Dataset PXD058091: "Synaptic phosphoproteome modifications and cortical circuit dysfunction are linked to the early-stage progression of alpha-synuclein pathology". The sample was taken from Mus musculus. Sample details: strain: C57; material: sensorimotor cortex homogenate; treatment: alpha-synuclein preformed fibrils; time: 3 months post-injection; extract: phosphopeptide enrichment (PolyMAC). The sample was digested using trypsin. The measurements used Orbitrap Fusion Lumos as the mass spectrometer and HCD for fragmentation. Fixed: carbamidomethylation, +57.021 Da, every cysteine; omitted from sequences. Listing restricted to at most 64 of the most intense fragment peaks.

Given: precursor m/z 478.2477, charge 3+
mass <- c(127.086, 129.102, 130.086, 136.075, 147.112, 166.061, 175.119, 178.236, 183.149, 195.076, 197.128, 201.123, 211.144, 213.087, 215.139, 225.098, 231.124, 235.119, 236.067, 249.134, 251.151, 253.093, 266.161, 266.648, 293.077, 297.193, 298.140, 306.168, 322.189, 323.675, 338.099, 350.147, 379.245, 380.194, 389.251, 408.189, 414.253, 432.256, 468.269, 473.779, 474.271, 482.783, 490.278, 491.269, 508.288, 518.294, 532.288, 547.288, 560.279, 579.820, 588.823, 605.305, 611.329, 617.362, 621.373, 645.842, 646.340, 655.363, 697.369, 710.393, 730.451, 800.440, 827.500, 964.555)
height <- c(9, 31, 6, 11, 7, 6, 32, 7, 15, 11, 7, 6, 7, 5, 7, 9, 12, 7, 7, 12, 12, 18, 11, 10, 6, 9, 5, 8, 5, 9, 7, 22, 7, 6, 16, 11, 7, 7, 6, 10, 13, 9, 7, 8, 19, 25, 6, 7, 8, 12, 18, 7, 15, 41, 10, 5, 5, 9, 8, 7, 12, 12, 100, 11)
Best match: DHAGASALVHALDR
Posterior probability: 90%
Modified residues: none
Molecular formula: C60H97N21O20
Monoisotopic mass: 1431.7219 Da
Share of listed intensity explained: 14%
Cleavages seen: 6 of 13
Protein match: Ankyrin repeat domain 34A (Ankrd34a, B2RW11)
Order not fixed by the main ion series: D1-H2, A3-A5, S6-L8, A11-D13
Assignments: 175.119 = y1, 253.093 = b2, 611.329 = y5, 474.271 = y4, 225.098 = a2, 306.168 = y5 2+, 491.269 = y9 2+, 710.393 = y6
Further peaks fit a co-eluting peptide: KHLEINPDHPIVETLR, 4+, precursor 478.52. Ions: 266.161 = b2, 379.245 = b3, 389.251 = y3, 508.288 = b4, 518.294 = y4, 617.362 = y5, 621.373 = b5, 730.451 = y6, 827.500 = y7, 964.555 = y8